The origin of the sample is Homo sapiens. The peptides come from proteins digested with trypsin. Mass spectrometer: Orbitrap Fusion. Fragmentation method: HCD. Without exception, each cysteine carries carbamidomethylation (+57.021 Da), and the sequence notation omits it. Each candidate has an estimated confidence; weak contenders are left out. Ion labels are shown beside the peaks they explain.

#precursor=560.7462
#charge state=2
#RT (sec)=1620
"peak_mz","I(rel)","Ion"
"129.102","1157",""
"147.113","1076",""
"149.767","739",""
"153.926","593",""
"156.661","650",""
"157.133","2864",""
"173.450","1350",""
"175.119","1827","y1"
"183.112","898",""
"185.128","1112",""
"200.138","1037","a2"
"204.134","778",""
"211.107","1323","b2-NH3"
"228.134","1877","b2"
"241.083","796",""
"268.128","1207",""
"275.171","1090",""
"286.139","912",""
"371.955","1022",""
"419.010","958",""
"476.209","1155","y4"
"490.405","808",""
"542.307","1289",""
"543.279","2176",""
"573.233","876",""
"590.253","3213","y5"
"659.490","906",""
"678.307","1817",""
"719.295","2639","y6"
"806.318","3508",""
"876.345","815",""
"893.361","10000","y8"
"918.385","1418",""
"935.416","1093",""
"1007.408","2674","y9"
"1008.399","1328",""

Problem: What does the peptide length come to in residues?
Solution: The peptide has 10 residues.

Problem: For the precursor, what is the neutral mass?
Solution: Taking the proton mass 1.00728 off the m/z and then multiplying by 2 gives 1119.478 Da.

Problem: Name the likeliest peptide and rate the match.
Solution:
1. LNSSENGEDR (prob. 99%)

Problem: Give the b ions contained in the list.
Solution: b2.

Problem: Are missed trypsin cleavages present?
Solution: No.

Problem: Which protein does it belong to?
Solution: Arginine/serine-rich coiled-coil protein 2 (RSRC2, Q7L4I2), residues 102 to 111.

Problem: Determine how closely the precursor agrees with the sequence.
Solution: That is an error of -1.2 ppm, since the calculated m/z is 560.7469.